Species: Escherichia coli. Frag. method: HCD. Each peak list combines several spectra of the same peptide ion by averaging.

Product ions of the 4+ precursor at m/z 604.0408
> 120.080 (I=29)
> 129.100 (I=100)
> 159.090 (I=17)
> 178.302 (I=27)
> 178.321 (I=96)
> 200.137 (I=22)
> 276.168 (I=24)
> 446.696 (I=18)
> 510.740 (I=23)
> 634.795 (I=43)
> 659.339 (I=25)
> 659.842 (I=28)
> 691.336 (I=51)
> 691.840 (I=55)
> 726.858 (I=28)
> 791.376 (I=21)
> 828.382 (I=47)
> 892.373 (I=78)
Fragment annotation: 892.37 [y7], 446.70 [y7(2+)], 510.74 [y8(2+)], 634.80 [y10(2+)], 691.34 [y11(2+)], 726.86 [y12(2+)], 791.38 [y13(2+)], 200.14 [b2], 129.10 [y1-18], 828.38 [y7-64], 659.34 [y11-64(2+)], 276.17 [internal-FK], 120.08 [F immonium], 159.09 [W immonium], 659.84 [y11-64(2+) M+1], 691.84 [y11(2+) M+1]
ID: AKQDLEM[Oxidation]EALTFKPEEWGM[Oxidation]K
Probability: 0.90
Modifications: oxidation on M7 and oxidation on M19; Elemental formula: C106H165N25O35S2; Monoisotopic mass: 2412.1341 Da; Matched intensity: 83%; From protein: NADH-quinone oxidoreductase subunit C/D (nuoC, P33599); Protein positions: 184-203; Stretches of unproven order: A1-K2, Q3-M7, T11-F12, P14-K20